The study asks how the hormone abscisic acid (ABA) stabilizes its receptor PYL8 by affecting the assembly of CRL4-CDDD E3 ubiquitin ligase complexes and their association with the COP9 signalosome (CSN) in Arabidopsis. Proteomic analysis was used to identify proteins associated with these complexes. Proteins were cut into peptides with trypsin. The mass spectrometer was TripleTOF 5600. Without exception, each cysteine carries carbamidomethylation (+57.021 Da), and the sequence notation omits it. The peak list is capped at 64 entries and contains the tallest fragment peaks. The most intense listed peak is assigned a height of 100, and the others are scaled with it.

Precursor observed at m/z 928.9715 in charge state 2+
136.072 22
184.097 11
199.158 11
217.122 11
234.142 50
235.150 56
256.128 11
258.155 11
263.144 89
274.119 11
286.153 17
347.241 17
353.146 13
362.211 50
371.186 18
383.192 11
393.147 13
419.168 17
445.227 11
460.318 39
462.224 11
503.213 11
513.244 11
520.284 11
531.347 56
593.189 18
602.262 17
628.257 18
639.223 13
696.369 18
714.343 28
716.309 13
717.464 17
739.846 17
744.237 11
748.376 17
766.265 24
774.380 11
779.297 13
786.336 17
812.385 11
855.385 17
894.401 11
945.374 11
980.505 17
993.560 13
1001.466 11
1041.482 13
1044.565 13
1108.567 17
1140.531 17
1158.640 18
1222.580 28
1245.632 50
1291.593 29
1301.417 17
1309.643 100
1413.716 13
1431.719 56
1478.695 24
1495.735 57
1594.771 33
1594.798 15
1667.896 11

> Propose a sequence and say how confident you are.
YVVWSNDM(+15.99)ESVALLSK (99%)

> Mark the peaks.
217.122 = y2-NH3 | 234.142 = y2 | 235.150 = a2 | 263.144 = b2 | 274.119 = internal-WS | 362.211 = b3 | 460.318 = y4 | 531.347 = y5 | 717.464 = y7 | 739.846 = y13-NH3^2 | 748.376 = y13^2 | 1044.565 = y10-CH4SO | 1108.567 = y10 | 1222.580 = y11 | 1309.643 = y12 | 1431.719 = y13-CH4SO | 1478.695 = y13-NH3 | 1495.735 = y13 | 1594.771 = y14

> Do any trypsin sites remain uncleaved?
There are none.

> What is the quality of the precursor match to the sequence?
The mass error is +13.9 ppm, as the calculated m/z is 928.9586.

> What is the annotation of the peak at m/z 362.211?
Peak m/z 362.211 -> b3: the first 3 residues (YVV), charge 1+.

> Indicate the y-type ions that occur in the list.
y2, y4, y5, y7, y10, y11, y12, y13 and y14.